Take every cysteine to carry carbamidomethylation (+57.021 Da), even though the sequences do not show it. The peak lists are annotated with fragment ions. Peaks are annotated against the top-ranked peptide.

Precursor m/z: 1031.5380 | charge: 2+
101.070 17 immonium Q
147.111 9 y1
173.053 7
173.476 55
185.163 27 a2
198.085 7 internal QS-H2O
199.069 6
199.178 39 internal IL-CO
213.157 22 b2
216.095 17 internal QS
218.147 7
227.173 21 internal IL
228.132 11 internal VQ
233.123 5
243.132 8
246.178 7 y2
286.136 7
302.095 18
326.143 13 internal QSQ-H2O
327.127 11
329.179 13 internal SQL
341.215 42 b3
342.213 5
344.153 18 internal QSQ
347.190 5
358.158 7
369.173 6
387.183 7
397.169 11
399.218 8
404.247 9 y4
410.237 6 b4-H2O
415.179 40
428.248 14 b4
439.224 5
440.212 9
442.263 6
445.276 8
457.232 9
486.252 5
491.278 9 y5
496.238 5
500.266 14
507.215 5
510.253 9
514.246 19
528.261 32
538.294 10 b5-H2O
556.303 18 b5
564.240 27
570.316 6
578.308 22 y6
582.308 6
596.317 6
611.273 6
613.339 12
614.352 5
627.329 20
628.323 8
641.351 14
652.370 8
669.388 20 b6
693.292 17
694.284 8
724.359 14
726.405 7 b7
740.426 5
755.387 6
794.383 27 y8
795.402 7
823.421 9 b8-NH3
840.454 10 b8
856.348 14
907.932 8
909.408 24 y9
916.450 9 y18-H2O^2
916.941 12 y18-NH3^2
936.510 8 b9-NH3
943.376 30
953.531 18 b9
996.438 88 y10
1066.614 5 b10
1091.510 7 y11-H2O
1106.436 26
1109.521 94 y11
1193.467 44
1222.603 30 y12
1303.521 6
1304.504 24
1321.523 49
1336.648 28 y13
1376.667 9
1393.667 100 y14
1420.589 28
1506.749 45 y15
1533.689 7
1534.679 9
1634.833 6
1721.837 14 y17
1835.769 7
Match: LVQSQLGNILSDTDSSSAVK (near certain)
Modified residues: none; Elemental formula: C86H148N24O34; Intensity explained: 54%; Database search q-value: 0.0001

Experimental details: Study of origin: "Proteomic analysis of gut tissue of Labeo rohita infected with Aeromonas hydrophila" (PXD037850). The sample was sourced from Labeo rohita. Recorded for this sample: material: intestine tissue; treatment: vehicle (PBS injection); time: 48 hours post infection. The digest was prepared with trypsin. Acquired on Orbitrap Fusion with HCD.